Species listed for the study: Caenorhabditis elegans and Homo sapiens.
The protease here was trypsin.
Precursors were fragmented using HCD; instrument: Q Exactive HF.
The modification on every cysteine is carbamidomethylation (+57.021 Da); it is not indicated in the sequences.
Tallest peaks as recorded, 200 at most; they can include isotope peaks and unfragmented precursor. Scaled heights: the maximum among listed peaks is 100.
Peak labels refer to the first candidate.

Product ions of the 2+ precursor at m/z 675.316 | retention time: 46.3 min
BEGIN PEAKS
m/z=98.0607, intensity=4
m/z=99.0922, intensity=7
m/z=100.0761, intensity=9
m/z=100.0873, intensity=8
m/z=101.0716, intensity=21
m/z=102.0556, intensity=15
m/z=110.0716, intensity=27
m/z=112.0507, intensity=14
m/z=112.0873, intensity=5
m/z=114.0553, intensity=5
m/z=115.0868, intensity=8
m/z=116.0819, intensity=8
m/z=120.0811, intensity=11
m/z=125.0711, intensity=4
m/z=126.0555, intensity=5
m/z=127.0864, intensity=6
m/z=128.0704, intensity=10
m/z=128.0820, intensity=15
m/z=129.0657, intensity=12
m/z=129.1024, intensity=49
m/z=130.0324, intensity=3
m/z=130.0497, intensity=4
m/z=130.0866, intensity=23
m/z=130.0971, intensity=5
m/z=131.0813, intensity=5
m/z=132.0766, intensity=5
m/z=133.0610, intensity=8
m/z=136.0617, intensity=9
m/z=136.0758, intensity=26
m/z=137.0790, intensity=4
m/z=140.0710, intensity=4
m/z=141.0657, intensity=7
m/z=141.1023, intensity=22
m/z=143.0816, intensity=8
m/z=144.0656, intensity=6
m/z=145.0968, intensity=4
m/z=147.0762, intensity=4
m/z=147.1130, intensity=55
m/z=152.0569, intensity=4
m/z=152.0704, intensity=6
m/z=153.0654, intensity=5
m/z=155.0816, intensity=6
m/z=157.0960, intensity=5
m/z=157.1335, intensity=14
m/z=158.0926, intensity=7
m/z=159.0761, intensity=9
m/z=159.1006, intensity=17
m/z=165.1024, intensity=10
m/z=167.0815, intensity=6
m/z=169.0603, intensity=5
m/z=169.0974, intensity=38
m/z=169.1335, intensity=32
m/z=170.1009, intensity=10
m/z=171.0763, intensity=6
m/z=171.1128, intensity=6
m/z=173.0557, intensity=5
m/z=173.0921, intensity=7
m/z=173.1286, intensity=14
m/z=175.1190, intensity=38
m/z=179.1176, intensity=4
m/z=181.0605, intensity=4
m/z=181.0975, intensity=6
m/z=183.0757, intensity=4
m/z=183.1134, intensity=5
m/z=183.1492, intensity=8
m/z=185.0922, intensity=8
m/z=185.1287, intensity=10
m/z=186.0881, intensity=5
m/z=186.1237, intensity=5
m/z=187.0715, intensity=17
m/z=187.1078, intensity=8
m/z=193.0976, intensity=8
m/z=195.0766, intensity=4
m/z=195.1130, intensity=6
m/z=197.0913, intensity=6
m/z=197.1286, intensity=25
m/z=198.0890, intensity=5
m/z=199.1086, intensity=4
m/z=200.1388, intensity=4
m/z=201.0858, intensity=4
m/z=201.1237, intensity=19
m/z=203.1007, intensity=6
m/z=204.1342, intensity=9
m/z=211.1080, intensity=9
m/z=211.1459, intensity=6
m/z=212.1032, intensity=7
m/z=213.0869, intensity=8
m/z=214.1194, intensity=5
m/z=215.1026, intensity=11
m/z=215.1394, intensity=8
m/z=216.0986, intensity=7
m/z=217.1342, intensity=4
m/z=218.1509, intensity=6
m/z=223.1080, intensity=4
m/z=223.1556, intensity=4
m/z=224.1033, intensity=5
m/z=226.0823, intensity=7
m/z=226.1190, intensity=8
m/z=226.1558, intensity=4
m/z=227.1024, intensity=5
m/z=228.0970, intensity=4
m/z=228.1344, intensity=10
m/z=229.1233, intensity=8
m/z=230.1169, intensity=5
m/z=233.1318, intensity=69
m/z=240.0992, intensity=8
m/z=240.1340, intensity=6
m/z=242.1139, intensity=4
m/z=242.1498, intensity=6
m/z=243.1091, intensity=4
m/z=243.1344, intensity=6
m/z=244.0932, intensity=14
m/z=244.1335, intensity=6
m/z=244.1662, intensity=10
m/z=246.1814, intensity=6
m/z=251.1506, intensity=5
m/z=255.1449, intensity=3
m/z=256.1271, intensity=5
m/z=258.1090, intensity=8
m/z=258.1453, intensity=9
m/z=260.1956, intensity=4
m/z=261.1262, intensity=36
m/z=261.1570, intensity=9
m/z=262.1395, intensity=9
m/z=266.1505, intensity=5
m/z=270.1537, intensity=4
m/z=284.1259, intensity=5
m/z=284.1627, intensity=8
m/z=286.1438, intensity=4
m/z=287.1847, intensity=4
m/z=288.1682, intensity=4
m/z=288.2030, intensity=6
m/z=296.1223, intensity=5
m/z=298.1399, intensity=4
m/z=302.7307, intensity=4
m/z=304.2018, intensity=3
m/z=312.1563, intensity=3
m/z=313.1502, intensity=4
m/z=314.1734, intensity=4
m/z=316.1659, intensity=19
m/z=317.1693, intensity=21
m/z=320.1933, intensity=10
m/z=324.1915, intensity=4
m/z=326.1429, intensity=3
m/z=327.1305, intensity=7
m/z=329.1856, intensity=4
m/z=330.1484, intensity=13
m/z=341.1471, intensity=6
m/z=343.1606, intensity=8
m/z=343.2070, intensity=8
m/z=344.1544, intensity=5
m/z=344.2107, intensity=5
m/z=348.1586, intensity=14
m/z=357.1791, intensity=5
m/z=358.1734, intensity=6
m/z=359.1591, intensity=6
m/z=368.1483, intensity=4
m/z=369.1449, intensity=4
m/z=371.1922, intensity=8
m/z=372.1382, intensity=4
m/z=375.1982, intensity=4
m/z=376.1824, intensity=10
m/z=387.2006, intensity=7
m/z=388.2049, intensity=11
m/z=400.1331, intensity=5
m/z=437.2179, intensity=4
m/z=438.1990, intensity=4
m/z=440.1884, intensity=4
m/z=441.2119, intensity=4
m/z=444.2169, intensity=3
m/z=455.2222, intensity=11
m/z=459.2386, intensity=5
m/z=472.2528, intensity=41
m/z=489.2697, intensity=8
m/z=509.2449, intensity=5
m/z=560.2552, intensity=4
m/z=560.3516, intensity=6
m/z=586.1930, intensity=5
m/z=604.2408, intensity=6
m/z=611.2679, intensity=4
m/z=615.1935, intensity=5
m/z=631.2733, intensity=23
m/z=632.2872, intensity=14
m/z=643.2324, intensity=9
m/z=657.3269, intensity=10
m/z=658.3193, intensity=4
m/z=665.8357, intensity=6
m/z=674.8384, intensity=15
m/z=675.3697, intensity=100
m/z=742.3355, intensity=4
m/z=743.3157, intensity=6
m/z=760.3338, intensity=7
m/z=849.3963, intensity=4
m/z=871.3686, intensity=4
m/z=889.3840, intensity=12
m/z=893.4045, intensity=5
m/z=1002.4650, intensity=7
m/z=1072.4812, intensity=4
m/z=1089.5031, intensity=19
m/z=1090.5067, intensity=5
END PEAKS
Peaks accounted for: 147.1130: y1 +K, 261.1570: y2 +N, 375.1982: y3 +N, 472.2528: y4 +P, 632.2872: y5 +C, 760.3338: y6 +Q, 889.3840: y7 +E, 1002.4650: y8 +I, 1089.5031: y9 +S, 261.1262: b2 +M(ox)L, 348.1586: b3 +S, 129.1024: y1-18, 130.0866: y1-17, 244.1335: y2-17, 358.1734: y3-17, 455.2222: y4-17, 743.3157: y6-17, 871.3686: y7-18, 1072.4812: y9-17, 197.1286: b2-64, 284.1627: b3-64, 330.1484: b3-18, 233.1318: a2, 371.1922: internal-IEQ, 101.0716: immonium Q, 102.0556: immonium E, 1090.5067: y9+i
Putative IDs:
#1 M(ox)LSIEQCPNNK [very high]
PTMs: oxidation on M1
Theoretical neutral mass: 1348.6115 Da
Bond coverage: 9 of 10
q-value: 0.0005
Protein's organism: Caenorhabditis elegans
Order not fixed by the main ion series: M1-L2